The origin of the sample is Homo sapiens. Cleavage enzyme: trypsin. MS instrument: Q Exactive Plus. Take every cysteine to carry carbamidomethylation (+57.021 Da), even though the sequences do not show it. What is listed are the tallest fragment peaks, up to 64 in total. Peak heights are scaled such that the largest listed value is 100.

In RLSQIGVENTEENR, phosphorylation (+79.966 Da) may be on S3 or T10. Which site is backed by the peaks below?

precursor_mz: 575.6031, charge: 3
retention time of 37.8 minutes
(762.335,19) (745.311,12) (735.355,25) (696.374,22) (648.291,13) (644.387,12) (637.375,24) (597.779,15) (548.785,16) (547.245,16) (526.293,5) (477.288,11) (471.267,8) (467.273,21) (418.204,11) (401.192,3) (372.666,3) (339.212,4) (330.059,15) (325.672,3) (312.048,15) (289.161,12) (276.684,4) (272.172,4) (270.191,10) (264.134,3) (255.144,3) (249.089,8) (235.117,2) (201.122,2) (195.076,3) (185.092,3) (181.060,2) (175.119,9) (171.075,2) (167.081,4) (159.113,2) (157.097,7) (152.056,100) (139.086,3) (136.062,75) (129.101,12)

The location is S3: RLS(ph)QIGVENTEENR. ion(s): y5 at 648.291, b6 at 735.355 and y6 at 762.335 | fits: S3 | does not fit: T10.

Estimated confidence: very high, 99%
Ion assignments: 175.119: y1 +R | 289.161: y2 +N | 418.204: y3 +E | 547.245: y4 +E | 648.291: y5 +T | 762.335: y6 +N | 270.191: b2 +RL | 735.355: b6 | 745.311: y6-17 | 372.666: y6-18^2 | 339.212: b3-98 | 467.273: b4-98 | 637.375: b6-98